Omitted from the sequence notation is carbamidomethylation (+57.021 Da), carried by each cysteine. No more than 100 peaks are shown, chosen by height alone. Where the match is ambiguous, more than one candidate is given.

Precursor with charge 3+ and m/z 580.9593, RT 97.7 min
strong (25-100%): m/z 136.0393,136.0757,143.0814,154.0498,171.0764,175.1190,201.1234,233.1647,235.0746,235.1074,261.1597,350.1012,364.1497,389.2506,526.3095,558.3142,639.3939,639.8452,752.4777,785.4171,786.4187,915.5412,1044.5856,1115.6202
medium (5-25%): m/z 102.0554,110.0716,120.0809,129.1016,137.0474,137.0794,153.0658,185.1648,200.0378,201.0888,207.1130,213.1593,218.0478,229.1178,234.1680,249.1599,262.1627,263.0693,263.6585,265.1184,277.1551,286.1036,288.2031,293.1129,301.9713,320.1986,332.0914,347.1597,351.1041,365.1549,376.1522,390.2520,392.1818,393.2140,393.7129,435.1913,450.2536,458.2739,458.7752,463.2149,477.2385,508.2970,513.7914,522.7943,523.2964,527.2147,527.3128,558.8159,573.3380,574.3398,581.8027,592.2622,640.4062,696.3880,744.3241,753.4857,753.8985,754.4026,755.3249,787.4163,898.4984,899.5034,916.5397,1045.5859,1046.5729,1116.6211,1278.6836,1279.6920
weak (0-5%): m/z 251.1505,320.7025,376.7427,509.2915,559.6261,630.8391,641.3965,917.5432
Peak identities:
102.06: imm(E)
110.07: imm(H)
136.08: imm(Y)
137.08: imm(Y) isotope
171.08: b2-CH4SO+
175.12: y1+
201.09: internal AE
201.12: internal DL-CO
207.11: internal YA-CO
229.12: internal DL
235.07: b2+
235.11: internal YA
249.16: internal LY-CO
251.15: internal LH
263.07: internal M[Oxidation]D
263.66: y4++
265.12: internal EY-CO
277.16: internal LY
286.10: b3-CH4SO+
288.20: y2+
293.11: internal EY
320.20: y5++
320.70: y5++ isotope
332.09: b3-H2O+
350.10: b3+
351.10: b3+ isotope
364.15: internal YAE
365.15: internal YAE isotope
376.15: internal M[Oxidation]DL
376.74: y6++
389.25: y3+
390.25: y3+ isotope
392.18: internal DLY
458.27: y7++
458.78: y7++ isotope
463.21: internal DLYA
508.30: y4-H2O+
513.79: y8-H2O++
522.79: y8++
523.30: y8++ isotope
526.31: y4+
527.21: internal YAEY
527.31: y4+ isotope
558.31: y9++
558.82: y9++ isotope
559.63: precursor-CH4SO+++
630.84: y10-H2O++
639.39: y5+
639.85: y10++
696.39: y11++
752.48: y6+
753.49: y6+ isotope
753.90: y12++
754.40: y12++ isotope
915.54: y7+
916.54: y7+ isotope
917.54: y7+ 2nd isotope
1044.59: y8+
1045.59: y8+ isotope
1115.62: y9+
1116.62: y9+ isotope
1278.68: y10+
1279.69: y10+ isotope
Assignment: SM[Oxidation]DLYAEYILHTLR
Est. probability: 0.99
Mods: oxidation on M2
Molecular formula: C78H121N19O24S
Matched intensity: 67%
Bonds covered: 12 of 13
Observed mass: 1739.856 Da
Termini: one end was not made by the enzyme
Residues whose order the peaks leave open: S1-M2

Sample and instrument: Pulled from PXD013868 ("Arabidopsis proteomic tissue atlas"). Sample from Arabidopsis thaliana. Sample details: strain: Columbia-0; genotype: wild type. The peptides come from proteins digested with trypsin. Fragmentation by HCD; spectra measured on Q Exactive HF.